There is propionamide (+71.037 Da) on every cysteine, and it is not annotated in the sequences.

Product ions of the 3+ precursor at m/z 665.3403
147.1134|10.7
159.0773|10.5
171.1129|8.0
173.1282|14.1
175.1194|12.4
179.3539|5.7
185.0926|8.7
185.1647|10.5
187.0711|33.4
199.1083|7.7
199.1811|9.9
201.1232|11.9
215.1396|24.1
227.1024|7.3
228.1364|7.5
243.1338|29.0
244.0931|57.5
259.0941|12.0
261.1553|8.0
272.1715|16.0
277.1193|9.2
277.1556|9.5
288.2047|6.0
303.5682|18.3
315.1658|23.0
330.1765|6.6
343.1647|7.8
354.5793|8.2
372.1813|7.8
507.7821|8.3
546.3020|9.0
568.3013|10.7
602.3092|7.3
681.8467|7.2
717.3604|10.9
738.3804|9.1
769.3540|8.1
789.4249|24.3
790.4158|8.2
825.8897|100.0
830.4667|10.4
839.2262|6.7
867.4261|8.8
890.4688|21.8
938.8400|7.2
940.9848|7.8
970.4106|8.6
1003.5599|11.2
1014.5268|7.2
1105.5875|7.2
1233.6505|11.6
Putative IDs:
#1 IEEFLEETLTPEKYPR (99%)
Mods: none | Molecular formula: C91H140N20O30 | Cleavages seen: 11 of 15 | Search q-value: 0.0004 | Measured neutral mass: 1992.999 Da | Order taken from the database: E7-T8, P11-Y14
Fragment matches: y1 at 175.1194, a2 at 215.1396, b2 at 243.1338, y2 at 272.1715, b3 at 372.1813, y4-NH3 at 546.3020, y11²⁺ at 681.8467, y12²⁺ at 738.3804, y6 at 789.4249, y14-H2O²⁺ at 867.4261, y7 at 890.4688, y15²⁺ at 940.9848, y8 at 1003.5599, y10 at 1233.6505

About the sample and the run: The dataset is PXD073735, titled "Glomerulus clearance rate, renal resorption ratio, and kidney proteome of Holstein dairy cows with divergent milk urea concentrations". Taxonomy: Bos taurus. The sample: strain: German Holstein; material: kidney cortex and medulla; medium: total mixed ration, 15% crude protein. The protease here was trypsin. Mass spectrometer: Q Exactive HF.